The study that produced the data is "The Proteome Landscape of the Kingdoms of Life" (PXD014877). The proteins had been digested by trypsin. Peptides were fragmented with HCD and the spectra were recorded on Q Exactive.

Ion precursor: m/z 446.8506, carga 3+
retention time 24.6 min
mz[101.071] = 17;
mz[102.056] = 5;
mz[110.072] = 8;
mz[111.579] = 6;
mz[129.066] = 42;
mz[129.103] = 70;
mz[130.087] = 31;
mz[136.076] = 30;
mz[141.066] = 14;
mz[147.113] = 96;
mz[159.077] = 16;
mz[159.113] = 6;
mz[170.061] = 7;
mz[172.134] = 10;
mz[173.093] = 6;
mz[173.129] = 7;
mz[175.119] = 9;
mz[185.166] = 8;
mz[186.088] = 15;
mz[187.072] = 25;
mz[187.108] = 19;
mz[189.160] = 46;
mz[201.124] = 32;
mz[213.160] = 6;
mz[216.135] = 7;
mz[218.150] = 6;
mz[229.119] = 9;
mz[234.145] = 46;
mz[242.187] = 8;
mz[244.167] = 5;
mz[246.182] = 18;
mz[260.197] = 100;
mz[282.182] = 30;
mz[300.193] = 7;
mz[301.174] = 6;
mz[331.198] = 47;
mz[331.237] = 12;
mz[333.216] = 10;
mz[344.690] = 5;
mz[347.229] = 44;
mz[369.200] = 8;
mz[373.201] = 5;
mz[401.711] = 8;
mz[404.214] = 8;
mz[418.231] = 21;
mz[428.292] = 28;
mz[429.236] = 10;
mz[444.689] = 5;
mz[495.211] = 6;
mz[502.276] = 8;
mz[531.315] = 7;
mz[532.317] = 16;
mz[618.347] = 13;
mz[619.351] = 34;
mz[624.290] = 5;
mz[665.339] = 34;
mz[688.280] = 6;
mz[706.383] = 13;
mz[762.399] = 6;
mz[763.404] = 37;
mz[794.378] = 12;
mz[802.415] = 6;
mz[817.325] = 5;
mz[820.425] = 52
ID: ADYTAEGM(ox)DHGR - 90%
PTMs: oxidation on M8 | Formula: C53H79N17O22S | Monoisotopic mass: 1337.5306 Da | Cleavages seen: 7 of 11 | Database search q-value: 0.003 | From protein: Mitochondrial ribosomal protein S34 (MRPS34, A0A8V0YY68) | Location: 101-112 | Order not fixed by the main ion series: A1-D2, G7-D9, H10-G11
Labelled peaks: 102.06 (Imm-E) | 110.07 (Imm-H) | 136.08 (Imm-Y) | 159.08 (a2) | 175.12 (y1) | 187.07 (b2) | 369.20 (y3) | 444.69 (y8++) | 495.21 (y9++) | 624.29 (y6-CH4SO) | 688.28 (y6) | 817.33 (y7)